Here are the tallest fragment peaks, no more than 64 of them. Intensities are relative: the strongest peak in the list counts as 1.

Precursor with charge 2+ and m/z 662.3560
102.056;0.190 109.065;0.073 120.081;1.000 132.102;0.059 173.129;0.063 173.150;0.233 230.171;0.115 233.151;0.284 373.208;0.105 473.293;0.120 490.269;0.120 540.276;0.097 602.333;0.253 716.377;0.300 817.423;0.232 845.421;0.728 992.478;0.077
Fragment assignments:
immonium E 102.056
immonium F 120.081
y1 132.102
intact tag 230.171
y2 233.151
b3 473.293
b4 602.333
b5 716.377
a6 817.423
b6 845.421
b7 992.478
Best match: [TMT6plex]-TAAENEFVTL
How sure: 99%
PTMs: a TMT 6/10/11-plex tag on the N-terminus
Monoisotopic mass: 1322.6921 Da
Intensity explained: 83%
Specificity: one end was not made by the enzyme

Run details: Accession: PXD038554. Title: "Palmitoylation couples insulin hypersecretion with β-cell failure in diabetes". Material from Mus musculus was analysed. Experimental condition: material: pancreatic islets; extract: acyl-RAC palmitoylated protein enrichment. The protease used was trypsin. Mass spectrometer: Q Exactive HF.